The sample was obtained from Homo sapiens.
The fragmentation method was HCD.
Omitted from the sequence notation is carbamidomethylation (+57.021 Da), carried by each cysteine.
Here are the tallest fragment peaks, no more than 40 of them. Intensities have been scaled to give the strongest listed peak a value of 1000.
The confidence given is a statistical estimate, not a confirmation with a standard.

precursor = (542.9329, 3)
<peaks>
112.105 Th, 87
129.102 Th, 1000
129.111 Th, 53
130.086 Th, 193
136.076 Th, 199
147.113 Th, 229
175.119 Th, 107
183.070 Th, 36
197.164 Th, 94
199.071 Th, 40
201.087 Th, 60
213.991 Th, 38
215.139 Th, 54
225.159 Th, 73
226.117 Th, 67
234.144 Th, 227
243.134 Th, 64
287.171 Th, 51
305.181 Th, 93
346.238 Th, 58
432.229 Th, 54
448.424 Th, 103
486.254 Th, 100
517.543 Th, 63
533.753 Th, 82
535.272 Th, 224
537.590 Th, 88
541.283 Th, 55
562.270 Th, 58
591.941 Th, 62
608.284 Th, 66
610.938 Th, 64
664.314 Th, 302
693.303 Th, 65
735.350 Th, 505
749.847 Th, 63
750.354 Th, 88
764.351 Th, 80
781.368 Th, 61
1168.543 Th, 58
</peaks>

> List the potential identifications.
1) KLEDYDKAETEASK | confident, 99%

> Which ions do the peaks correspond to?
129.102: y1-H2O
130.086: y1-NH3
136.076: imm(Y)
147.113: y1
201.087: int. AE
215.139: int. LE-CO
225.159: b2-NH3
234.144: y2
243.134: int. LE
287.171: y3-H2O
305.181: y3
432.229: y8++
486.254: b4
535.272: y5
562.270: y10-H2O++
664.314: y6
693.303: y12++
735.350: y7
749.847: y13++
750.354: y13++ isotope
764.351: b6

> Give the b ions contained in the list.
b4 and b6.

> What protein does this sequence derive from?
Protein unc-45 homolog A (UNC45A, Q9H3U1), residues 70 to 83.

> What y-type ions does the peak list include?
y1, y2, y3, y5, y6, y7, y8, y12 and y13.

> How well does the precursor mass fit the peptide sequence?
Against the calculated m/z of 542.9334, the error is -1.0 ppm.